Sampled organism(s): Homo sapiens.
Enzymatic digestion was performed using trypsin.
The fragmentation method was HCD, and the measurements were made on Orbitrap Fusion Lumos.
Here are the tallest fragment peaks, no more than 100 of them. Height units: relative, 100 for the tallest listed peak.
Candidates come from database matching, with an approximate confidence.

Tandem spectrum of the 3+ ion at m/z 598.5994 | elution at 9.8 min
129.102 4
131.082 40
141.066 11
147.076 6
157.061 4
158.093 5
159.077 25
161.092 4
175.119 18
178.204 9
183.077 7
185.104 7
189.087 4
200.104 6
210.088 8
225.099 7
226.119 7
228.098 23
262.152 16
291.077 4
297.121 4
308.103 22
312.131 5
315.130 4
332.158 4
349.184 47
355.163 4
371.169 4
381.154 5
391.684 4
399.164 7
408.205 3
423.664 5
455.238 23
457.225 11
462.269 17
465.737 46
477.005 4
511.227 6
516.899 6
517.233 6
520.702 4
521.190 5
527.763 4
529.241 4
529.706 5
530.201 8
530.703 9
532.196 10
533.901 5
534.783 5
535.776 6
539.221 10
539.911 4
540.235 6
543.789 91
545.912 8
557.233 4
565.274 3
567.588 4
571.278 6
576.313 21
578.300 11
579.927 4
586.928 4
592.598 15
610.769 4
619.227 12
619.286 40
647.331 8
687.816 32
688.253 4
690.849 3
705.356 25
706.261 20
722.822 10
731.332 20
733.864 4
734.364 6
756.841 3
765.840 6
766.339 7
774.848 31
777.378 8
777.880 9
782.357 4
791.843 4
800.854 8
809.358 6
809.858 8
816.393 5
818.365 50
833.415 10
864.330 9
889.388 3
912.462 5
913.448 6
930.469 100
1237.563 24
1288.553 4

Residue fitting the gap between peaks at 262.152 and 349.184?
That is a gap of 87.032, so it matches serine (S) (residue mass 87.032).

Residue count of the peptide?
Residue count: 16.

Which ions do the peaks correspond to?
  930.469 y8
  543.789 y9²⁺
  818.365 y14²⁺
  349.184 y3
  465.737 y8²⁺
  131.082 a2
  619.286 y10²⁺
  687.816 y11²⁺
  774.848 y13²⁺
  159.077 b2
  705.356 y6
  1237.563 y10
  228.098 b3-H2O
  308.103 int(C[+47.9847]R)
  576.313 y5
  731.332 y12²⁺
  175.119 y1
  462.269 y4
  262.152 y2
  592.598 precursor-H2O³⁺
  141.066 b2-H2O
  457.225 y8-NH3²⁺
  539.221 b6-H2O
  833.415 y7
  722.822 y12-NH3²⁺
  532.196 int(SHC[+47.9847]R)
  864.330 b8
  809.858 y14-NH3²⁺
  545.912 y14³⁺
  399.164 int(SSSH)
  226.119 int(PQ)
  225.099 int(SH)
  766.339 y13-NH3²⁺
  517.233 y13³⁺ isotope
  913.448 y8-NH3
  516.899 y13³⁺
  765.840 y13-H2O²⁺
  809.358 y14-H2O²⁺
  423.664 b8-H2O²⁺
  912.462 y8-H2O
  534.783 y9-H2O²⁺
  816.393 y7-NH3
  312.131 int(SSH)
  158.093 y1-NH3
  610.769 y10-NH3²⁺
  315.130 b4-H2O
  557.233 b6
  529.241 a6
  161.092 int(TS-CO)
  332.158 y3-NH3
  189.087 int(TS)
  355.163 int(PQE)
  408.205 y7-H2O²⁺

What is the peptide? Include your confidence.
GTSSSHC[+47.9847]RPQENISSR, highly likely